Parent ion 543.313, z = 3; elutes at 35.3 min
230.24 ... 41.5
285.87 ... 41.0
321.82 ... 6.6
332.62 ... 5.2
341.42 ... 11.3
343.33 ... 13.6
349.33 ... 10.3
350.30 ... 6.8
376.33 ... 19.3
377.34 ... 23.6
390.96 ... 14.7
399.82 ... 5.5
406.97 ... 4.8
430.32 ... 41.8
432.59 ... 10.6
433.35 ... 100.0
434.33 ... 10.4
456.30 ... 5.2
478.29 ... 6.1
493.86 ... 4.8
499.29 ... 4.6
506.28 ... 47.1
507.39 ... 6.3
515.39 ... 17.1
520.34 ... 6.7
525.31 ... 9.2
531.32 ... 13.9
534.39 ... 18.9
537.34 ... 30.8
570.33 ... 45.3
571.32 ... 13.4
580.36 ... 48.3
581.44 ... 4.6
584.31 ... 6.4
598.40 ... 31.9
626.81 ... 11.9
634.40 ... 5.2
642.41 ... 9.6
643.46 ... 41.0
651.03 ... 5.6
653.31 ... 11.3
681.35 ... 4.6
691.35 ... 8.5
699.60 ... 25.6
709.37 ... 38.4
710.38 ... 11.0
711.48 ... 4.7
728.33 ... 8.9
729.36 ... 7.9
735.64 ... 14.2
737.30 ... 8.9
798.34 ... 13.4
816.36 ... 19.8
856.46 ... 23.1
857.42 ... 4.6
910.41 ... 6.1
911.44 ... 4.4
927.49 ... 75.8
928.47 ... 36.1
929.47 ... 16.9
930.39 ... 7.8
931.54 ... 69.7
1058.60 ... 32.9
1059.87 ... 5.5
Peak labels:
m/z 285.87: y3²⁺
m/z 343.33: b1
m/z 376.33: y1
m/z 399.82: b6-H2O²⁺
m/z 406.97: y5²⁺
m/z 433.35: y2
m/z 434.33: y2 13C
m/z 456.30: b7-H2O²⁺
m/z 493.86: y7²⁺
m/z 520.34: y8-H2O²⁺
m/z 537.34: precursor-H2O³⁺
m/z 570.33: y3
m/z 598.40: b9²⁺
m/z 626.81: b10²⁺
m/z 634.40: y10-H2O²⁺
m/z 642.41: b4
m/z 643.46: y10²⁺
m/z 681.35: y4-H2O
m/z 816.36: b6
m/z 1058.60: b8
Interpretation: [+229.1629]-LPMASSLEHGK[+229.1629], probability 0.99
PTMs: a TMT 6/10/11-plex tag on the N-terminus and a TMT 6/10/11-plex tag on K11
Elemental formula: C66[13C]8H124N16[15N]2O20S
Share of listed intensity explained: 36%
From protein: Spectrin beta chain (Sptbn2, Q68FG2)
Precursor neutral mass: 1626.917 Da

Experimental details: The specimen is from Mus musculus. Sample conditions: material: liver; strain: Collaborative Cross inbred strains (mixed); mixed: 10 Collaborative Cross mice of both sexes plus pooled reference channel. The digestion used trypsin. Recorded with CID fragmentation (instrument: Orbitrap Fusion Lumos). MS2 resolution: low (0.5 m/z tolerance).